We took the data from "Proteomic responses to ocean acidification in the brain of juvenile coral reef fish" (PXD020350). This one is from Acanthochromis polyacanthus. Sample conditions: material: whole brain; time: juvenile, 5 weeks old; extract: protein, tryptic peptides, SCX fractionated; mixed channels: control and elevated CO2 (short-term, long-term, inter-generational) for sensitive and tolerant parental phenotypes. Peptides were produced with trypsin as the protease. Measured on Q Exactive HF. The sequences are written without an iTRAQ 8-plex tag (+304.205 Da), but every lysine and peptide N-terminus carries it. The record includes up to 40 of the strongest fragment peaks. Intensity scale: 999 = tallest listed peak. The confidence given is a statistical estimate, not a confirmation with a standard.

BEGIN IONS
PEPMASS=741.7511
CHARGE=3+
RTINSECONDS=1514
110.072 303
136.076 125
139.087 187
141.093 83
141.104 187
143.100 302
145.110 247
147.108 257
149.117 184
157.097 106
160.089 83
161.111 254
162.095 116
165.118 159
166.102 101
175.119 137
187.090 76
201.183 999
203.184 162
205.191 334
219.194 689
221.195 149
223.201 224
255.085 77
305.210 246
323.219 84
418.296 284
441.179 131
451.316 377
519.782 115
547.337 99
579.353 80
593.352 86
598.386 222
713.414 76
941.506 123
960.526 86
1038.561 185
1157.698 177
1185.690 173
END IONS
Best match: IEGRPGASLPPMDFK, probability 0.99
Elemental formula: C86[13C]14H163N25[15N]2O27S
Calculated monoisotopic mass: 2222.2343 Da
Precursor error: -1.3 ppm
Explained intensity: 28%
Bonds covered: 7 of 14
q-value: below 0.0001
Stretches of unproven order: G3-L9, P11-M12
Assigned peaks:
  451.316 y1
  598.386 y2
  713.414 y3
  941.506 y5
  1038.561 y6
  519.782 y6^2
  418.296 b1
  547.337 b2
  1185.690 b9
  593.352 b9^2
  1157.698 a9
  441.179 int PPMD
  305.210 intact tag